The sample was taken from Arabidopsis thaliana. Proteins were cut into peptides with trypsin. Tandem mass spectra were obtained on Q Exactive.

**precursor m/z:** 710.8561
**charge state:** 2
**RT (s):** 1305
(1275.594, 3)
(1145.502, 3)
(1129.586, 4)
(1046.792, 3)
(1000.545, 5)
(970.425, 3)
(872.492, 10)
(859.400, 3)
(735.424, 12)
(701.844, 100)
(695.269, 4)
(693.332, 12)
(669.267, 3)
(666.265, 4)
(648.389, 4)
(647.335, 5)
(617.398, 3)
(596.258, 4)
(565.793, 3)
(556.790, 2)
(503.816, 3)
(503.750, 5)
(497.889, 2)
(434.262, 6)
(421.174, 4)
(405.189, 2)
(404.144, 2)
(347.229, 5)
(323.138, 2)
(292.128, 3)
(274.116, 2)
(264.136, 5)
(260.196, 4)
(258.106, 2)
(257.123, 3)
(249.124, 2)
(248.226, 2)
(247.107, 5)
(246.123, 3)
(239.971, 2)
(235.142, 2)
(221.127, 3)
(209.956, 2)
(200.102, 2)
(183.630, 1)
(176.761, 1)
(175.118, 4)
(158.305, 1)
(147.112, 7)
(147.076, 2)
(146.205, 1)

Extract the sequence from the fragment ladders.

With a charge of 2+, the precursor at m/z 710.8561 amounts to 1419.698 Da as a neutral molecule.

The y series is read from the C-terminus and starts from water plus a proton (19.018):
y1 147.112: +128.094 = K
y2 260.196: +113.084 = L/I
y3 347.229: +87.033 = S
y4 434.262: +87.033 = S
y6 648.389: +214.127 = maybe L/I + T; order not shown
y7 735.424: +87.035 = S
y8 872.492: +137.068 = H
y9 1000.545: +128.053 = Q
y10 1129.586: +129.041 = E
Mass difference, last y ion to MH+: 291.12 = maybe Q + Y; order not shown

b-ion ladder, read starting at the N-terminus, from a single proton (1.007):
b2 292.128: +291.121 = maybe Q + Y; order not shown
b3 421.174: +129.046 = E

Result: [gap 291.121]EQHS[gap 214.127]SSLK, incomplete where a mass is shown. Each L may be isoleucine.

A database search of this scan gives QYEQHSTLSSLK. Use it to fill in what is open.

- QY: calculated 291.122, observed 291.121
- TL: calculated 214.132, observed 214.127
Calculated mass 1419.699 Da; observed 1419.698 Da.

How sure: 99%
Matched peaks: {"147.112": "y1", "260.196": "y2", "347.229": "y3", "434.262": "y4", "648.389": "y6", "735.424": "y7", "872.492": "y8", "1000.545": "y9", "1129.586": "y10", "292.128": "b2", "421.174": "b3", "556.790": "y10-NH3 2+", "274.116": "b2-H2O", "404.144": "b3-NH3", "669.267": "b5-NH3", "970.425": "b8-NH3", "264.136": "a2", "701.844": "precursor-H2O 2+", "258.106": "EQ internal"}